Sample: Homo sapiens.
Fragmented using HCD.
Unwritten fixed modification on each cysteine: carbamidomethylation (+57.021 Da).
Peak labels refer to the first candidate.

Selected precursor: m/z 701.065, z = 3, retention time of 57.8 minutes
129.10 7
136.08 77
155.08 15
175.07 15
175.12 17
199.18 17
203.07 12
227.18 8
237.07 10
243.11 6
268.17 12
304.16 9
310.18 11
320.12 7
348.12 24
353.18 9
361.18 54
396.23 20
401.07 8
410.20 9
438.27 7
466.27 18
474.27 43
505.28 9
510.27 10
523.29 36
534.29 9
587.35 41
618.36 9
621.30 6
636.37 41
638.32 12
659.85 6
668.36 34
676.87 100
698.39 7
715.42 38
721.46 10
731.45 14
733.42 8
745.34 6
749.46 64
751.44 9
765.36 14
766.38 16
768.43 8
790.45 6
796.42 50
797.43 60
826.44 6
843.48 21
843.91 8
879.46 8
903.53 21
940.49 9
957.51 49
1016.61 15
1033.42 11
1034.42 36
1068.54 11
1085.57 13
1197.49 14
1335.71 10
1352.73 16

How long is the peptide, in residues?
Length: 20 residues.

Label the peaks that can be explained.
int(GP) (155.08), y1 (175.12), a2 (199.18), b2 (227.18), int(QN) (243.11), int(LGP) (268.17), y2 (304.16), int(PPSA) (353.18), y3 (361.18), int(PGLQ) (396.23), int(PPSAI) (466.27), y4 (474.27), int(PGLQN) (510.27), int(PSAIPG) (523.29), y9-H2O++ (534.29), y5 (587.35), b7-H2O (618.36), b7 (636.37), y12-NH3++ (668.36), y12++ (676.87), y6-NH3 (698.39), y6 (715.42), a8 (721.46), b8-H2O (731.45), y13++ (733.42), b8 (749.46), y7-NH3 (826.44), y7 (843.48), b10 (903.53), y8-NH3 (940.49), y8 (957.51), b11 (1016.61), y9-NH3 (1068.54), y9 (1085.57), y12-NH3 (1335.71), y12 (1352.73)

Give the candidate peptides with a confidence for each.
LLGPPSAIPGLQNQQLLGER 0.99

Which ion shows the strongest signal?
m/z 676.87 is y12++: the last 12 residues (PGLQNQQLLGER), charge 2+.

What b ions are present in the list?
b2, b7, b8, b10 and b11.